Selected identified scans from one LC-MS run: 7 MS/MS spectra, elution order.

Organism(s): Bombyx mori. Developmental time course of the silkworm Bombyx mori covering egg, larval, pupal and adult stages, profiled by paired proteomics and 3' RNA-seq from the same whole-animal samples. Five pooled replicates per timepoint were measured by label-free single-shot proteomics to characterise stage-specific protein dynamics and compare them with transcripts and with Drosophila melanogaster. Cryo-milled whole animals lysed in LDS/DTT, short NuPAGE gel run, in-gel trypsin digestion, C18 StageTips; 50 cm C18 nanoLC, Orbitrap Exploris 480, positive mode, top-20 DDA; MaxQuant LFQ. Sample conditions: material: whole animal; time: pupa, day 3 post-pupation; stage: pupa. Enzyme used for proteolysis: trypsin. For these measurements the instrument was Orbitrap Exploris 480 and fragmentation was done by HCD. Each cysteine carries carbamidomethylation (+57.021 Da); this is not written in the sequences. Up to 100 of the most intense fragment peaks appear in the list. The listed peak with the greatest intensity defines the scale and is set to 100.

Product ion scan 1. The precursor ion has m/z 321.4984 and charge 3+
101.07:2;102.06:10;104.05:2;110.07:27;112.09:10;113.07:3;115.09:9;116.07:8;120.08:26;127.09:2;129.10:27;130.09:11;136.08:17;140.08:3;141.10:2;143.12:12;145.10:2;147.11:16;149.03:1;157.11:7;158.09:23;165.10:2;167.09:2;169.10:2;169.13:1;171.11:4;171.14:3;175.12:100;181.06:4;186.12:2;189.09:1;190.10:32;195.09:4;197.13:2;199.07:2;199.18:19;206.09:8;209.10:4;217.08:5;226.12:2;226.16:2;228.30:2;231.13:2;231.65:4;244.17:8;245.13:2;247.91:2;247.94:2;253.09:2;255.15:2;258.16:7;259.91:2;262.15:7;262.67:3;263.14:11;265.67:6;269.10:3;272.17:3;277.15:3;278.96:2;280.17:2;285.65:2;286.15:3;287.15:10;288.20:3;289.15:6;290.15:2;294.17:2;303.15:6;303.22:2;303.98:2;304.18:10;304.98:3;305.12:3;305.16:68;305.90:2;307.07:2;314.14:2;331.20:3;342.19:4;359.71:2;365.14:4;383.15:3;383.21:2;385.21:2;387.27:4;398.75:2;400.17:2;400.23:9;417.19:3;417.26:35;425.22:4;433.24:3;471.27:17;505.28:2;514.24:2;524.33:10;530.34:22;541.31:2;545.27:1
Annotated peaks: immonium E at 102.06, immonium H at 110.07, immonium R-NH3 at 112.09, y(1)-H2O at 157.11, y(1)-NH3 at 158.09, y(1) at 175.12, a(2) at 217.08, y(4)²⁺ at 262.67, y(2) at 288.20, y(5)²⁺ at 331.20, y(6)²⁺ at 359.71, y(3) at 387.27, y(4) at 524.33
Proposed sequence: DEGHHVIR
Confidence: almost certain
Modified residues: none | Calculated monoisotopic mass: 961.4730 Da | Precursor error: +0.4 ppm | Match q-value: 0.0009 | Stretches of unproven order: D1-E2

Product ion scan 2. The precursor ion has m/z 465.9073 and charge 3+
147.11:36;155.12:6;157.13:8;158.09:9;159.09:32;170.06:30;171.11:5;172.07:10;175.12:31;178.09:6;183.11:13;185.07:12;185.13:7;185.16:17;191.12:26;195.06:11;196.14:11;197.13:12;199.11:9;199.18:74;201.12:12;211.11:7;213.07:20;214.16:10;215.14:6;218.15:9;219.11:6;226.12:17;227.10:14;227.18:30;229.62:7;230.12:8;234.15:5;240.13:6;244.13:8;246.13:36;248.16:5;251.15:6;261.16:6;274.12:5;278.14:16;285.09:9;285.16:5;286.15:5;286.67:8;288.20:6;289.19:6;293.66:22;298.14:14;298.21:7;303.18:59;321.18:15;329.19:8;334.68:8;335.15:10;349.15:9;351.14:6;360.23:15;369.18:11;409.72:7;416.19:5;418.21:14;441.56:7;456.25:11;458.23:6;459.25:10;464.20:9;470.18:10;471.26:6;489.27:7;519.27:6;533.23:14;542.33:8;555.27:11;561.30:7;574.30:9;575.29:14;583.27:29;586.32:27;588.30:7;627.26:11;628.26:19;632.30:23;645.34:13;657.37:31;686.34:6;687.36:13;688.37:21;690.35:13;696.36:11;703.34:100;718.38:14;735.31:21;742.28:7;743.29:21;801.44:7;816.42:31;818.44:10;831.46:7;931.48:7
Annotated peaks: y(1) at 147.11, y(2)-NH3 at 201.12, y(2) at 218.15, y(3) at 289.19, y(6)²⁺ at 293.66, y(4) at 360.23, b(4) at 470.18, y(5)-H2O at 471.26, y(5) at 489.27, b(5)-CH4SO at 519.27, a(5) at 555.27, b(5) at 583.27, y(6) at 586.32
Proposed sequence: M(ox)QHGLINPEAAAK
Confidence: highly likely
Modified residues: oxidation on M1 | Calculated monoisotopic mass: 1394.6976 Da | Precursor error: +1.7 ppm | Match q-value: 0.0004 | Stretches of unproven order: M1-G4, I6-N7

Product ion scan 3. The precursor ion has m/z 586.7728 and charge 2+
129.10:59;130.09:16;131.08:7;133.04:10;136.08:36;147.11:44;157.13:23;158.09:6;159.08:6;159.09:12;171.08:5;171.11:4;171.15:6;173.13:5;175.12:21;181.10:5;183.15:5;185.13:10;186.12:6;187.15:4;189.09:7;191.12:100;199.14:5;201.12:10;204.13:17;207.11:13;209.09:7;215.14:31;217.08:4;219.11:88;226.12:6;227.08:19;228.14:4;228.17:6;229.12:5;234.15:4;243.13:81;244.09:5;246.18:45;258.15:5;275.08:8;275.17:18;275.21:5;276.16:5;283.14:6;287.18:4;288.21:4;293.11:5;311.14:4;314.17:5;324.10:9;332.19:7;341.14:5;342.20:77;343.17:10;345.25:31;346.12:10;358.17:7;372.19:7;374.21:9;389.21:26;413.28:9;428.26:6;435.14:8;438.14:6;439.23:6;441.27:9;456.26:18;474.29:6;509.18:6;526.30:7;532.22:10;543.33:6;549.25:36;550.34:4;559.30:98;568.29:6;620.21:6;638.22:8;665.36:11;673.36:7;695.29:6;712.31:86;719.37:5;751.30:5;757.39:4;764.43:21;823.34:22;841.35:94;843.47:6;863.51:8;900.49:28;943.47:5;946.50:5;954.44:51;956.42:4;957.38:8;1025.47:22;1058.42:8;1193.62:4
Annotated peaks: y(1)-H2O at 129.10, y(1)-NH3 at 130.09, immonium C(cam) at 133.04, immonium Y at 136.08, y(1) at 147.11, AI-CO internal at 157.13, AI internal at 185.13, y(2)-H2O at 186.12, a(2) at 191.12, y(2) at 204.13, IE-CO internal at 215.14, b(2) at 219.11, IE internal at 243.13, y(3)-NH3 at 258.15, y(3) at 275.17, EY internal at 293.11, AIE internal at 314.17, YC internal at 324.10, b(3) at 332.19, CNA internal at 346.12, y(4)-NH3 at 372.19, y(4) at 389.21, YCN internal at 438.14, YCNA internal at 509.18, y(5)-NH3 at 532.22, y(5) at 549.25, y(6)-NH3 at 695.29, y(6) at 712.31, y(7)-H2O at 823.34, y(7) at 841.35, y(8) at 954.44, y(9) at 1025.47
Proposed sequence: FAIEYCNAGK
Confidence: almost certain
Modified residues: only the fixed ones | Calculated monoisotopic mass: 1171.5332 Da | Precursor error: -1.8 ppm | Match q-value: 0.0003 | Stretches of unproven order: none
Apparently also in the isolation window: NKDPLNDTVVDQFKK [z=3] - y(2) at 275.21, b(3) at 358.17, y(5) at 665.36, y(6) at 764.43, y(10) at 1193.62

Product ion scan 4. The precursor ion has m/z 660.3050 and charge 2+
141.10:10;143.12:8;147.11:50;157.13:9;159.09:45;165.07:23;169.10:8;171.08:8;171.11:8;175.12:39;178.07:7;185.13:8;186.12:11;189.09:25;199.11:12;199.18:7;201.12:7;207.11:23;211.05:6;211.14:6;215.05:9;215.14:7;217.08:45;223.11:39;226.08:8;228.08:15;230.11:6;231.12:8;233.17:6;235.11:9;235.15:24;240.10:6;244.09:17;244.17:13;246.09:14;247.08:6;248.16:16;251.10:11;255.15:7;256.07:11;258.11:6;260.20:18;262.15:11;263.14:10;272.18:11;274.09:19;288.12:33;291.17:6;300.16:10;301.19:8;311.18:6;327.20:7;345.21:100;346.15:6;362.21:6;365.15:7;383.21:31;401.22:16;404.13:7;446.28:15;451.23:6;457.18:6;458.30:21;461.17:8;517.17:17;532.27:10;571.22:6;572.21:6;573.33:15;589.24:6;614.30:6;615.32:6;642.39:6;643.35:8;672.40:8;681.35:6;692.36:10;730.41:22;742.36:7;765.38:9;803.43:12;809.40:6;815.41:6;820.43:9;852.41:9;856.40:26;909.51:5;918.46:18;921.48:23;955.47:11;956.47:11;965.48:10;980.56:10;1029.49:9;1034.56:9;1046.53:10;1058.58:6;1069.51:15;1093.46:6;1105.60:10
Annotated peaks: y(1) at 175.12, a(2) at 223.11, b(2) at 251.10, b(3) at 365.15, y(3) at 451.23, y(4) at 614.30, y(5) at 742.36, y(6) at 856.40, y(7) at 955.47, y(7) 13C at 956.47, y(8) at 1069.51
Proposed sequence: SYNVNQYFER
Confidence: highly likely
Modified residues: none | Calculated monoisotopic mass: 1318.5942 Da | Precursor error: +0.9 ppm | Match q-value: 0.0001 | Stretches of unproven order: S1-Y2, F8-E9

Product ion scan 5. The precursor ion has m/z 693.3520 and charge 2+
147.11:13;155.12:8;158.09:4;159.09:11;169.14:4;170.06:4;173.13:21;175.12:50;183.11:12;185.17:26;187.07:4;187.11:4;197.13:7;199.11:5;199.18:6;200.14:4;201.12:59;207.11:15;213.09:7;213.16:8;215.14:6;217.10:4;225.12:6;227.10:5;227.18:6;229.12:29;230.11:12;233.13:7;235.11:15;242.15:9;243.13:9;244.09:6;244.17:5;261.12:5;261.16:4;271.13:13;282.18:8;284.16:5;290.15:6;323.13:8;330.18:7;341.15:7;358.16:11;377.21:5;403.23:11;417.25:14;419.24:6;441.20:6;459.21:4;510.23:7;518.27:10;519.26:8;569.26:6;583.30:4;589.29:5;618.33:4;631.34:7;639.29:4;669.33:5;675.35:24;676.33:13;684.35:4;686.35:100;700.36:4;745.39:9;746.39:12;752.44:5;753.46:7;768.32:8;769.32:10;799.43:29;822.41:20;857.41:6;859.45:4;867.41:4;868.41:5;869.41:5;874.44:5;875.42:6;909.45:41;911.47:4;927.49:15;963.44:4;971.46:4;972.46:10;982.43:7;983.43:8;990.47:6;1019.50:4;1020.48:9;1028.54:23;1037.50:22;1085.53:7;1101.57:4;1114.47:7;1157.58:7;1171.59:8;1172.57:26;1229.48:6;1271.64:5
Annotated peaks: y(1)-NH3 at 158.09, y(1) at 175.12, a(2) at 201.12, b(2) at 229.12, b(3) at 358.16, y(3) at 417.25, b(4)-H2O at 441.20, b(4) at 459.21, b(5)-H2O at 569.26, y(5) at 589.29, y(6)-NH3 at 669.33, prec-H2O²⁺ at 684.35, y(6) at 686.35, b(6) at 700.36, y(7) at 799.43, y(8) at 927.49, y(9) at 1028.54, y(10) at 1157.58
Proposed sequence: DLETQLPGDLER
Confidence: almost certain
Modified residues: none | Calculated monoisotopic mass: 1384.6834 Da | Precursor error: +4.3 ppm | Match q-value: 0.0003 | Stretches of unproven order: D1-L2, G8-D9, L10-E11
Apparently also in the isolation window: FSIQSFGTENVR [z=2] - b(2) at 235.11, y(5) at 618.33, y(6) at 675.35, y(7) at 822.41, y(8) at 909.45, y(9) at 1037.50

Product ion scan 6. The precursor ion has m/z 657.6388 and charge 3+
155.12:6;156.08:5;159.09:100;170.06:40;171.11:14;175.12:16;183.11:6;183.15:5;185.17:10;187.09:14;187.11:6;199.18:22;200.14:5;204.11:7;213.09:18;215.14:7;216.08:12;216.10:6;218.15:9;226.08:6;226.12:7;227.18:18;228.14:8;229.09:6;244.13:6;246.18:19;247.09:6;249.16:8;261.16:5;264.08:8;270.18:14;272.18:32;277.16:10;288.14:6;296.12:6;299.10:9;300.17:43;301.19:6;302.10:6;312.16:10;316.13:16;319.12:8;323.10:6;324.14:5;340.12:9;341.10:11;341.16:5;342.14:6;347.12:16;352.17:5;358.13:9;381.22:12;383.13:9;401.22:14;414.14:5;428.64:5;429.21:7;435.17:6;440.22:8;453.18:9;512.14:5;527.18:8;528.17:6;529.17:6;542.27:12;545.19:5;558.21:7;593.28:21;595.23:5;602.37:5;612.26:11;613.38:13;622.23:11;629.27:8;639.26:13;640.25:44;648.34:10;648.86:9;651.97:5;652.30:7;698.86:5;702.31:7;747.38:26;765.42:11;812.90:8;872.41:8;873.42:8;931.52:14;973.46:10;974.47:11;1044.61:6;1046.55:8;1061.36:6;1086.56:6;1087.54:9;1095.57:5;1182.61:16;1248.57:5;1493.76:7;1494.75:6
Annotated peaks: immonium W at 159.09, y(2) at 246.18, PDV internal at 312.16, a(2) at 319.12, b(2) at 347.12, y(14)³⁺ at 542.27, b(10)-NH3²⁺ at 595.23, prec-NH3³⁺ at 651.97, prec-NH3³⁺ 13C at 652.30, y(12)²⁺ at 698.86, y(13)²⁺ at 747.38, y(6) at 765.42, y(14)²⁺ at 812.90, y(9) at 1095.57, y(10) at 1182.61, y(13) at 1493.76
Proposed sequence: WCMPDVSSDKYNLEVK
Confidence: highly likely
Modified residues: only the fixed ones | Calculated monoisotopic mass: 1969.8914 Da | Precursor error: +1.6 ppm | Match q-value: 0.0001 | Stretches of unproven order: W1-C2, D5-V6, S8-K10, Y11-E14, V15-K16
Apparently also in the isolation window: LLLTGLGEDPER [z=2] - y(1) at 175.12, b(2) at 227.18, y(3) at 401.22, y(6) at 702.31, y(8) at 872.41, y(9) at 973.46, y(10) at 1086.56

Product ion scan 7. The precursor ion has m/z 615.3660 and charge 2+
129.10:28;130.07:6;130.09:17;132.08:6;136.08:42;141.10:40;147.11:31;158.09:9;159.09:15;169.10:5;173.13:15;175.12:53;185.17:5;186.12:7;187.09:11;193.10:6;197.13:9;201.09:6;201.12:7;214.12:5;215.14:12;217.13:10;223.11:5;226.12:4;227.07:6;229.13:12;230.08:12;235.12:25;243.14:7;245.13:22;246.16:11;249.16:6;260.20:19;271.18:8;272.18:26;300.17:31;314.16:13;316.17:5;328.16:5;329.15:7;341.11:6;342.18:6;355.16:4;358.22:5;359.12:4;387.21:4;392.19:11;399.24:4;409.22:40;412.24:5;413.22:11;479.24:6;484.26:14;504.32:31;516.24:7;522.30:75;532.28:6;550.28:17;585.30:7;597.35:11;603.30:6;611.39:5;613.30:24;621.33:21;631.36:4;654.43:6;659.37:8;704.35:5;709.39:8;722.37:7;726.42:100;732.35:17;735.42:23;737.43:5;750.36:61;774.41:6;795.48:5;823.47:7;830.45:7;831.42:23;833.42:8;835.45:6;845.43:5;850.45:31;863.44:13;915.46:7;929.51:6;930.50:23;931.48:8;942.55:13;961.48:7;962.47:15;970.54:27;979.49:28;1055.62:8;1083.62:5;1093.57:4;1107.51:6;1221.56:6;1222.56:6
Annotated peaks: y(1)-H2O at 129.10, y(1)-NH3 at 130.09, y(1) at 147.11, y(2) at 260.20, b(3) at 399.24, y(4) at 504.32, b(5) at 611.39, b(6)-NH3 at 709.39, b(6) at 726.42, a(7) at 795.48, b(7) at 823.47, a(8) at 942.55, b(8) at 970.54, y(9)-H2O at 1055.62, b(9) at 1083.62
Proposed sequence: RIEVIDPFIK
Confidence: almost certain
Modified residues: none | Calculated monoisotopic mass: 1228.7180 Da | Precursor error: -0.4 ppm | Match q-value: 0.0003 | Stretches of unproven order: R1-E3, V4-I5
Apparently also in the isolation window: HPPFAAEIEDNVIYAR [z=3] - y(1) at 175.12, b(2) at 235.12, y(2) at 246.16, y(3) at 409.22, b(4) at 479.24, y(4) at 522.30, b(5) at 550.28, y(6) at 735.42, b(7) at 750.36, y(7) at 850.45, b(8) at 863.44, y(8) at 979.49, b(10) at 1107.51, b(11) at 1221.56